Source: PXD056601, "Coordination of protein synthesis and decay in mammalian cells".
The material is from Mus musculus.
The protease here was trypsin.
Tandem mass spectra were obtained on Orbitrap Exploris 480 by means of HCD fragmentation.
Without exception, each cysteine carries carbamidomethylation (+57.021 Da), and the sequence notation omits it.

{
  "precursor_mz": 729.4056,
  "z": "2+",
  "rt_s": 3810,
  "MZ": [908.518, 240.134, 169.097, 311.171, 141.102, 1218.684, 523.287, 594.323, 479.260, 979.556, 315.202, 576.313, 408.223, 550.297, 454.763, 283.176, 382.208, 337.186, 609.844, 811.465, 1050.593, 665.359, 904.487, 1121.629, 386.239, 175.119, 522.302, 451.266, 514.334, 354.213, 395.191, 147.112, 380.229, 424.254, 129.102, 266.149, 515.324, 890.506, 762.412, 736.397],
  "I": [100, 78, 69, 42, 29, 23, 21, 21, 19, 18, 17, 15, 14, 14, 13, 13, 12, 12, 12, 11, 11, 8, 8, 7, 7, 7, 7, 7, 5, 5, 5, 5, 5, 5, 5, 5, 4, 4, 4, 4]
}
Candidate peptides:
1. PAAPAAAPPAEKAPAK - high
Calculated monoisotopic mass: 1456.8038 Da; Error: -4.9 ppm; Explained intensity: 87%; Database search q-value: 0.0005; Precursor neutral mass: 1456.797 Da; Cleavage: one end was not made by the enzyme; Order taken from the database: P1-A2, P9-E11, P14-A15
Annotated peaks:
m/z 908.52: y9+
m/z 240.13: b3+
m/z 169.10: b2+
m/z 311.17: AAPA internal
m/z 141.10: a2+
m/z 1218.68: y13+
m/z 523.29: PPAEK internal
m/z 594.32: PPAEKA internal
m/z 479.26: b6+
m/z 979.56: y10+
m/z 315.20: y3+
m/z 408.22: b5+
m/z 550.30: b7+
m/z 454.76: y9++
m/z 337.19: b4+
m/z 609.84: y13++
m/z 811.47: y8+
m/z 1050.59: y11+
m/z 1121.63: y12+
m/z 386.24: y4+
m/z 522.30: a7+
m/z 451.27: a6+
m/z 514.33: y5+
m/z 395.19: PPAE internal
m/z 147.11: y1+
m/z 380.23: a5+
m/z 129.10: y1-H2O+
m/z 266.15: APP internal
m/z 890.51: y9-H2O+